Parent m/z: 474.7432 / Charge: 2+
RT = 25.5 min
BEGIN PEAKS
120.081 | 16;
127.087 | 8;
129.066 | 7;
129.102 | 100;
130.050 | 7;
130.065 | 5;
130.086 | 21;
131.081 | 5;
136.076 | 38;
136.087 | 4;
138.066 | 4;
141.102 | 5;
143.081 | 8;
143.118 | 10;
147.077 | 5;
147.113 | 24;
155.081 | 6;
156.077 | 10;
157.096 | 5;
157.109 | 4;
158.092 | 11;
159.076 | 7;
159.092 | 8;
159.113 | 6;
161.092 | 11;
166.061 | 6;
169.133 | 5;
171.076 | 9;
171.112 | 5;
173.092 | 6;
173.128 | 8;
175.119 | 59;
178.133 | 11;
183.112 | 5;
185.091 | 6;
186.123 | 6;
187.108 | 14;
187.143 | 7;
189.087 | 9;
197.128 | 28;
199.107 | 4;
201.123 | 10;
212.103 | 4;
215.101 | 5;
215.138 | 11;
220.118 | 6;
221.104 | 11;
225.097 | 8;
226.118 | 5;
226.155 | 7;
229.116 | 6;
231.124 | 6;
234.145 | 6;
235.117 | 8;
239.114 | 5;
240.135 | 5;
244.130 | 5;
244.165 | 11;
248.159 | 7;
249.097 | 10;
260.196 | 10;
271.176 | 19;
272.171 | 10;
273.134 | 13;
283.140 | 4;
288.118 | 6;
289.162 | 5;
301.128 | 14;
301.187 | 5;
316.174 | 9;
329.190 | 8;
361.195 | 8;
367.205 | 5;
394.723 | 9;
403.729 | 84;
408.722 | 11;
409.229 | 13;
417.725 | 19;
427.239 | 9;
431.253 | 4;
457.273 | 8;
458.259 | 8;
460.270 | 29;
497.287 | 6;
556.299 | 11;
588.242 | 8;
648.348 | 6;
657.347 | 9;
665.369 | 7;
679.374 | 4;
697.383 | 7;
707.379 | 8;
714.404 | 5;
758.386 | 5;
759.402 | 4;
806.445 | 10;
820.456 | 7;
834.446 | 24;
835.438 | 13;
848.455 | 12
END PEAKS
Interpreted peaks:
129.102  y1-H2O
136.076  immonium Y
147.113  y1
130.086  y1-NH3
301.128  b2
273.134  a2
316.174  y6-NH3²⁺
588.242  b5
248.159  y2
648.348  y6
Candidates, best first:
1. HYTGELTK [45%]
Observed mass: 947.472 Da

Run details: Sample conditions: material: conidial surface peptides (trypsin shaving); medium: potato dextrose agar. The digest was prepared with trypsin. Tandem mass spectra were obtained on Q Exactive HF.